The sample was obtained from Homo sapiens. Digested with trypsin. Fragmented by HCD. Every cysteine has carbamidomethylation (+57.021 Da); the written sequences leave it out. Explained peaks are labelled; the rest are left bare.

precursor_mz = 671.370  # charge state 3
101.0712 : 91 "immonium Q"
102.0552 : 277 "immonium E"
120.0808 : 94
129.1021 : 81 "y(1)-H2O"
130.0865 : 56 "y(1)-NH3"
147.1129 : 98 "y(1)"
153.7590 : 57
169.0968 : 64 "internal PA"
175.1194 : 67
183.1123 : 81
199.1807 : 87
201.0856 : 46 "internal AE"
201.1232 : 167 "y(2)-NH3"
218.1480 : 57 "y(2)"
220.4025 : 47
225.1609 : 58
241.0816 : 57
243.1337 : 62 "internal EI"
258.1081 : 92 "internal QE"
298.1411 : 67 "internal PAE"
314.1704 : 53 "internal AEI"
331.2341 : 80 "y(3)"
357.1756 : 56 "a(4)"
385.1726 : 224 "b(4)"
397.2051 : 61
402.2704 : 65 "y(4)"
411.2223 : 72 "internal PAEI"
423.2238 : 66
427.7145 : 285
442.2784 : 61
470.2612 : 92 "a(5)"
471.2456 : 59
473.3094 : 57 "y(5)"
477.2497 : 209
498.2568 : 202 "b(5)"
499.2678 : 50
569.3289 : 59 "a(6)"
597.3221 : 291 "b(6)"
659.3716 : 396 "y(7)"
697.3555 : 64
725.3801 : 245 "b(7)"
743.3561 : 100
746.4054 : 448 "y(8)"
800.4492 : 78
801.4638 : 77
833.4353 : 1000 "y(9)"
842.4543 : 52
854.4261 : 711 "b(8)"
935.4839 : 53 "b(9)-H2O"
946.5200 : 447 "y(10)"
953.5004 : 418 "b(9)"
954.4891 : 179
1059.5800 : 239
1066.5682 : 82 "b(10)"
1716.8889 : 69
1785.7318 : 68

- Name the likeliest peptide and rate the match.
  SPAEIVQEVLLSSGEAALAK [secure, 98%]

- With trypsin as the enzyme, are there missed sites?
  None were missed.